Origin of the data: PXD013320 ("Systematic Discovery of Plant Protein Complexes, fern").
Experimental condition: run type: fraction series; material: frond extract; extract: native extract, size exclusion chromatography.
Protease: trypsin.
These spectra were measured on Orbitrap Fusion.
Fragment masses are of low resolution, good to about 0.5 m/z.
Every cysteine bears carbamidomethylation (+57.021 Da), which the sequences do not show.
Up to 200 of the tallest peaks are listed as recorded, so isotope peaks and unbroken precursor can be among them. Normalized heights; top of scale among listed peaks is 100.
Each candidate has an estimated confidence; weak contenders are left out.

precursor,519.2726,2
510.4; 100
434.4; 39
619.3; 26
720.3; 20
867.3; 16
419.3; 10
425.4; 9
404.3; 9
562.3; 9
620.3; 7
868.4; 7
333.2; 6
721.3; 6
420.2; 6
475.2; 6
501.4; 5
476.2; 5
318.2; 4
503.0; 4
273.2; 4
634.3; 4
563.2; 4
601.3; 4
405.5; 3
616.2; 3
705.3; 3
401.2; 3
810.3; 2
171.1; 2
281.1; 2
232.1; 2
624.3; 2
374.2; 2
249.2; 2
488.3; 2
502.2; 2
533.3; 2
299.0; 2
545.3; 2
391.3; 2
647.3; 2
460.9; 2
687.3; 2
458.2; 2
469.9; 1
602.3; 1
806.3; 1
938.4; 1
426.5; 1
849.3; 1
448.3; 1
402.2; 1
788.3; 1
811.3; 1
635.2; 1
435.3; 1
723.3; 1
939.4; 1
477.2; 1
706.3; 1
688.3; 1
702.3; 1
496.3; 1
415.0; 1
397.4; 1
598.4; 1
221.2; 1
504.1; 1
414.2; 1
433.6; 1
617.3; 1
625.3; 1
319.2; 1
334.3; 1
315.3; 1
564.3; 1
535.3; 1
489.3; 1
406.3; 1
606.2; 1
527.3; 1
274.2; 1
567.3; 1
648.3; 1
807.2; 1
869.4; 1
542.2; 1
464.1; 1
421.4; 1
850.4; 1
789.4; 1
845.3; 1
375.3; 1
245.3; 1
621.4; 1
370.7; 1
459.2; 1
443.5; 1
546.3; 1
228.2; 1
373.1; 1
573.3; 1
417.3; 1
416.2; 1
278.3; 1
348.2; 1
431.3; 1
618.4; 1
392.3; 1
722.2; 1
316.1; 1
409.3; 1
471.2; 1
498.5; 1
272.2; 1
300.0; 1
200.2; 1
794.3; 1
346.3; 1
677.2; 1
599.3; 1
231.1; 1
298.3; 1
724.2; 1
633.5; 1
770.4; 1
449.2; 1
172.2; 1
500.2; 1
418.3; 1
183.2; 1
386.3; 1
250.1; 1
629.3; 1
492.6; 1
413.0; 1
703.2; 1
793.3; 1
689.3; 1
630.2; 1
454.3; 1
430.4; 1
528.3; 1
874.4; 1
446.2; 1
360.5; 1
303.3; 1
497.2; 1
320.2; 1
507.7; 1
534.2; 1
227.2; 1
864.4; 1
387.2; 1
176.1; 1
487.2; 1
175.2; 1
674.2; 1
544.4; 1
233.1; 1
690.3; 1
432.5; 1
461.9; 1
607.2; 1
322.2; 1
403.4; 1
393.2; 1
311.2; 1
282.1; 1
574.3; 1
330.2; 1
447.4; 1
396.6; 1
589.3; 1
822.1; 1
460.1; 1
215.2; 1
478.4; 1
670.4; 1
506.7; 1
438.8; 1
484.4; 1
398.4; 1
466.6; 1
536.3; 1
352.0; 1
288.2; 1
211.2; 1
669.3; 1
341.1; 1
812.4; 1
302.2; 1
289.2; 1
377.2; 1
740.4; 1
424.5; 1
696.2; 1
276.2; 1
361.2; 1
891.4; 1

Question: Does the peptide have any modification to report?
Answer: Negative.

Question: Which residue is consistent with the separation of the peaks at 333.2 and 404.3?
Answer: Here the gap is 71.1, a match for alanine (A) with its residue mass of 71.0.

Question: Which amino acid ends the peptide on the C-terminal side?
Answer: R, that is, arginine.

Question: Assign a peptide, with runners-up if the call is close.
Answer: VAFTGSAATGR [0.99]

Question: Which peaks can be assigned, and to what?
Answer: 232.1 (y2) | 333.2 (y3) | 404.3 (y4) | 475.2 (y5) | 562.3 (y6) | 619.3 (y7) | 720.3 (y8) | 867.3 (y9) | 434.4 (y9^2) | 171.1 (b2) | 318.2 (b3) | 419.3 (b4) | 476.2 (b5) | 563.2 (b6) | 634.3 (b7) | 705.3 (b8) | 601.3 (y7-H2O) | 425.4 (y9-H2O^2) | 401.2 (b4-H2O) | 616.2 (b7-H2O) | 510.4 (parent-H2O^2) | 477.2 (b5 M+1) | 564.3 (b6 M+1) | 602.3 (y7-H2O M+1) | 617.3 (b7-H2O M+1) | 620.3 (y7 M+1) | 635.2 (b7 M+1) | 706.3 (b8 M+1) | 721.3 (y8 M+1) | 868.4 (y9 M+1)

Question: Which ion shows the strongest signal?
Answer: The peak at m/z 510.4 comes from parent-H2O^2, that is, the whole peptide after loss of water.